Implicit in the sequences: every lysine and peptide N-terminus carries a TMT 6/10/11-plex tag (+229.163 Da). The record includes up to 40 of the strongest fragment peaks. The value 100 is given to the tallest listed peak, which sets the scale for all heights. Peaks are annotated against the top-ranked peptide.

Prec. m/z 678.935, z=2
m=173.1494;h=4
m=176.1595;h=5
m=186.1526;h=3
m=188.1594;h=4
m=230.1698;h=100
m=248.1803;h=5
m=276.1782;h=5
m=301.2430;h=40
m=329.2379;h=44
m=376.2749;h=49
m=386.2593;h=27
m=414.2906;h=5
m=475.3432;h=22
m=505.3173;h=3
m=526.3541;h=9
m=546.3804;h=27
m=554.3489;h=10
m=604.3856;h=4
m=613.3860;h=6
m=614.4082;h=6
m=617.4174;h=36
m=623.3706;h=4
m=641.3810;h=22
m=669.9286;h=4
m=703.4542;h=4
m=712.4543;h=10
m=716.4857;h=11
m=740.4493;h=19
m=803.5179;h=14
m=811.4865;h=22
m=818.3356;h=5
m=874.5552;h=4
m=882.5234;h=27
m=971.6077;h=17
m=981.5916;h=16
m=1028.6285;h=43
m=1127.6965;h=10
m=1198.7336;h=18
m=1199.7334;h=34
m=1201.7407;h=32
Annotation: 376.2749 y1, 475.3432 y2, 546.3804 y3, 617.4174 y4, 716.4857 y5, 803.5179 y6, 874.5552 y7, 971.6077 y8, 1028.6285 y9, 329.2379 b1, 386.2593 b2, 554.3489 b4, 641.3810 b5, 740.4493 b6, 811.4865 b7, 882.5234 b8, 981.5916 b9, 623.3706 b5-H2O, 301.2430 a1, 526.3541 a4, 613.3860 a5, 712.4543 a6, 669.9286 prec-H2O^2+, 230.1698 whole tag
Top hit: VGPASVAAVK - 99%
Chemical formula: C56[13C]8H111N13[15N]2O16; Monoisotopic mass: 1355.8542 Da; Backbone bonds with an ion: 9 of 9; Measured neutral mass: 1355.855 Da; Order taken from the database: none

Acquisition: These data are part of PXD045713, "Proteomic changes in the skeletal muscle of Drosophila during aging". Sample source (organism): Drosophila melanogaster. Experimental condition: run type: fraction series; strain: w1118; material: thorax (skeletal muscle), male; mixed conditions: age 1 week and 8 weeks; fraction: 1. Peptides were produced with trypsin as the protease. The peptide ions were fragmented by HCD; the mass spectrometer was Orbitrap Fusion.